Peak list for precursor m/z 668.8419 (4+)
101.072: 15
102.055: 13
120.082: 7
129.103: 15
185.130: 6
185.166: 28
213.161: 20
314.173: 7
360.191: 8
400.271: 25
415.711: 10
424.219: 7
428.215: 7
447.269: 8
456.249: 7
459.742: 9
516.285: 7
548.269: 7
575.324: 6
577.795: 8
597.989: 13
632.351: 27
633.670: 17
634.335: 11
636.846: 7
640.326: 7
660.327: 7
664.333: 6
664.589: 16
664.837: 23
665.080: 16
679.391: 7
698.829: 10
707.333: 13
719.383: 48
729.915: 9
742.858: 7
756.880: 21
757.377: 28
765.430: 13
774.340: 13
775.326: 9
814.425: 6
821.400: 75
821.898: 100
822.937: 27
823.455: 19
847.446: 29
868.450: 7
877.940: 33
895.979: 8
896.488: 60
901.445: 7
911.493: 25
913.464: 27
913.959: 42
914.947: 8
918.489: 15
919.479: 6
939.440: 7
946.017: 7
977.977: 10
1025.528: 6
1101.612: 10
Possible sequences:
* NGRTETDGRPELSVEIAQSGQSGRK (confidence 0.90)
Modifications: none
Molecular formula: C107H182N38O42
Precursor mass error: +4.2 ppm
Share of listed intensity explained: 62%
Backbone bonds with an ion: 11 of 24
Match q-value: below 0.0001
Source protein: Protein-export membrane protein SecF (secF, A0A8S0WG93)
Peak labels:
101.072: 15 = immonium Q
102.055: 13 = immonium E
120.082: 7 = unknown
129.103: 15 = y(1)-H2O
185.130: 6 = internal-IA
185.166: 28 = unknown
213.161: 20 = unknown
314.173: 7 = internal-EIA
360.191: 8 = y(7)++
400.271: 25 = unknown
415.711: 10 = y(8)-NH3++
424.219: 7 = y(8)++
428.215: 7 = unknown
447.269: 8 = y(4)
456.249: 7 = unknown
459.742: 9 = y(9)++
516.285: 7 = y(10)++
548.269: 7 = unknown
575.324: 6 = y(5)
577.795: 8 = unknown
597.989: 13 = unknown
632.351: 27 = y(6)
633.670: 17 = y(18)+++
634.335: 11 = unknown
636.846: 7 = unknown
640.326: 7 = y(24)++++
660.327: 7 = unknown
664.333: 6 = prec-H2O++++
664.589: 16 = prec-NH3++++
664.837: 23 = y(13)-H2O++
665.080: 16 = unknown
679.391: 7 = unknown
698.829: 10 = b(13)-NH3++
707.333: 13 = b(13)++
719.383: 48 = y(7)
729.915: 9 = unknown
742.858: 7 = unknown
756.880: 21 = b(14)++
757.377: 28 = b(14)++ 13C
765.430: 13 = unknown
774.340: 13 = b(7)
775.326: 9 = unknown
814.425: 6 = unknown
821.400: 75 = b(15)++
821.898: 100 = b(15)++ 13C
822.937: 27 = unknown
823.455: 19 = unknown
847.446: 29 = y(8)
868.450: 7 = unknown
877.940: 33 = b(16)++
895.979: 8 = unknown
896.488: 60 = unknown
901.445: 7 = y(9)-NH3
911.493: 25 = unknown
913.464: 27 = b(17)++
913.959: 42 = b(17)++ 13C
914.947: 8 = unknown
918.489: 15 = y(9)
919.479: 6 = unknown
939.440: 7 = unknown
946.017: 7 = unknown
977.977: 10 = unknown
1025.528: 6 = unknown
1101.612: 10 = unknown

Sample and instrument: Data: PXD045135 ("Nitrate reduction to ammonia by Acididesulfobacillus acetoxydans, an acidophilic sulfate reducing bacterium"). Origin (species): Acididesulfobacillus acetoxydans. Acididesulfobacillus acetoxydans, an acidophilic sulfate reducer, was grown with nitrate or sulfate as electron acceptor to find enzymes of dissimilatory nitrate reduction to ammonium. Comparative proteomics of four biological replicates per condition was performed. The sample: strain: DSM 29876; material: cells; medium: anoxic basal medium with glycerol and yeast extract; time: mid-exponential phase; treatment: nitrate as electron acceptor (20 mM nitrate). Protease used: trypsin. The instrument in this experiment was Orbitrap Exploris 480; ions were fragmented by HCD.